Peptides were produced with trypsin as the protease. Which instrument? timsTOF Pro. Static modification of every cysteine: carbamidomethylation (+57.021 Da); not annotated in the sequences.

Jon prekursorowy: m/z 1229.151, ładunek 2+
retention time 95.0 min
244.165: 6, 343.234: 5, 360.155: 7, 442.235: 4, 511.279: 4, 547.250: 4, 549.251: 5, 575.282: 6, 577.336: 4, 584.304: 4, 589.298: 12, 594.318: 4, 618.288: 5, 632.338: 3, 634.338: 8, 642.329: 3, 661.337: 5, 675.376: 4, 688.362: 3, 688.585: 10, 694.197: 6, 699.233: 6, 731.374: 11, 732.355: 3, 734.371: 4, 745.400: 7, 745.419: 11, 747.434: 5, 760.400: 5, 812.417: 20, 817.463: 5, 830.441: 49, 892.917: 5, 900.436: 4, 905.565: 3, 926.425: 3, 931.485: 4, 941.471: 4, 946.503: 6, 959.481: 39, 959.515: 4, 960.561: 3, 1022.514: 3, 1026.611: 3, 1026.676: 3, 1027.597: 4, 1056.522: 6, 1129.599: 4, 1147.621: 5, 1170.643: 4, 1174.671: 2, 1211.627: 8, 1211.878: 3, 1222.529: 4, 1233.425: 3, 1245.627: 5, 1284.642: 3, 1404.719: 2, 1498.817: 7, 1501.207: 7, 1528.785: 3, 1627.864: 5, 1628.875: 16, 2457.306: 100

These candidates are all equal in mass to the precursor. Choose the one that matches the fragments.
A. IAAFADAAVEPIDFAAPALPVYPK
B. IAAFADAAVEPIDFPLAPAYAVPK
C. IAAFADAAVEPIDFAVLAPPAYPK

Option B, IAAFADAAVEPIDFPLAPAYAVPK. Count of matched b and y ions: 10 for A, 14 for B and 10 for C.

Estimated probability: 0.99
Identified fragments: 244.165 y2; 343.234 y3; 577.336 y5; 745.419 y7; 1026.611 y10; 1498.817 y14; 1627.864 y15; 589.298 b6; 731.374 b8; 830.441 b9; 959.481 b10; 1056.522 b11; 1284.642 b13; 1528.785 b15; 642.329 b7-18; 812.417 b9-18; 941.471 b10-18; 931.485 a10; 2457.306 precursor; 360.155 int. DFP